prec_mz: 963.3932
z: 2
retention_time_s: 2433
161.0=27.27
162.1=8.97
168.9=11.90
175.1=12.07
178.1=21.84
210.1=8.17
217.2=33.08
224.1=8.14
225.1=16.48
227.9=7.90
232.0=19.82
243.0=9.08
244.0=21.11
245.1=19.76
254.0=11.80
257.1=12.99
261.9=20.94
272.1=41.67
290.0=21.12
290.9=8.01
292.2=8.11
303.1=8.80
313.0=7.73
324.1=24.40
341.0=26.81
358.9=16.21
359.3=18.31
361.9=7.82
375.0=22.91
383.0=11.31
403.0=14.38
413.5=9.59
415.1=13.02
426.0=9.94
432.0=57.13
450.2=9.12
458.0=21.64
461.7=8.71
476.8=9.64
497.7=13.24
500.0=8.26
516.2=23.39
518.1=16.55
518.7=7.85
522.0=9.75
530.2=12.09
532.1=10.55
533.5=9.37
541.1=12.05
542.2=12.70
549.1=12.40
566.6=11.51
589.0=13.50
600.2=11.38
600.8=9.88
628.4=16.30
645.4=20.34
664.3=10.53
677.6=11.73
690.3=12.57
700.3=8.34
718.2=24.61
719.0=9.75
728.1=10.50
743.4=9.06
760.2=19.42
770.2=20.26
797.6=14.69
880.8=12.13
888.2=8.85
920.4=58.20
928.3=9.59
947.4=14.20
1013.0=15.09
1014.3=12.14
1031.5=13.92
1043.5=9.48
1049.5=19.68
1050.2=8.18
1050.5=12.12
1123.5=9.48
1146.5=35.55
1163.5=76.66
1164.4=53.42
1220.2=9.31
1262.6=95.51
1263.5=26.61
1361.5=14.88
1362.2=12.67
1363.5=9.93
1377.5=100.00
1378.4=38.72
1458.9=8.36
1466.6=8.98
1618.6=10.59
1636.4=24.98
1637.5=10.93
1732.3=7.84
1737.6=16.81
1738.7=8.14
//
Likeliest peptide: [+57.0215]-MTC[+57.0215]VDVNEC[+57.0215]DELNNR (65%) or M[+57.0215]TC[+57.0215]VDVNEC[+57.0215]DELNNR (25%)
The site of the modification is ambiguous.
Annotation under the best match:
161.0 → a1
175.1 → y1
272.1 → b2-18
290.0 → b2
403.0 → y3
432.0 → b3-18
450.2 → b3
516.2 → y4
549.1 → b4
628.4 → y5-17
645.4 → y5
664.3 → b5
743.4 → y6-17
760.2 → y6
920.4 → y7
1049.5 → y8
1146.5 → y9-17
1163.5 → y9
1164.4 → y9 isotope
1262.6 → y10
1377.5 → y11
1378.4 → y11 isotope
1618.6 → y13-18
1636.4 → y13
1737.6 → y14
1738.7 → y14 isotope

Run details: Cleavage enzyme: trypsin. These are HCD spectra. Fragment m/z values are accurate only to about 0.5.